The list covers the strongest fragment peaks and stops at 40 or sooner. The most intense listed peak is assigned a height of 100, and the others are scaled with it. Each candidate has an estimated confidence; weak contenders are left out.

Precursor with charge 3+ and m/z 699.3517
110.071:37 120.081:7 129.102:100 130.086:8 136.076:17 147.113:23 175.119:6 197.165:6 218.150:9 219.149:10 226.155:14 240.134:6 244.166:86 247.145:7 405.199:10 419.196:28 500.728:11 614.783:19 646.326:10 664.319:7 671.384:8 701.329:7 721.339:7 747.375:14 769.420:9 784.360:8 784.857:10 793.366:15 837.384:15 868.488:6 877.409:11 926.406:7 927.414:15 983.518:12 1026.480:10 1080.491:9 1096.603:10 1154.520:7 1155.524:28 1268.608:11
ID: KQEEGGAHYLDVNSGPAVPK 99%
PTMs: none; Calculated monoisotopic mass: 2095.0334 Da; Error: -0.1 ppm; Matched intensity: 73%; Cleavages seen: 10 of 19; Peptide ends: one end was not made by the enzyme
Fragment assignments: 147.113 y1, 244.166 y2, 769.420 y8, 868.488 y9, 983.518 y10, 1096.603 y11, 837.384 b8, 419.196 b8++, 500.728 b9++, 614.783 b11++, 664.319 b12++, 721.339 b13++, 793.366 b15++, 877.409 b17++, 129.102 y1-H2O, 130.086 y1-NH3, 226.155 y2-H2O, 240.134 b2-NH3, 120.081 b2-H2O++, 784.360 b15-H2O++, 784.857 b15-NH3++, 110.071 imm H, 136.076 imm Y

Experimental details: The proteins had been digested by trypsin. The instrument was Orbitrap Exploris 480, and the fragmentation method was HCD.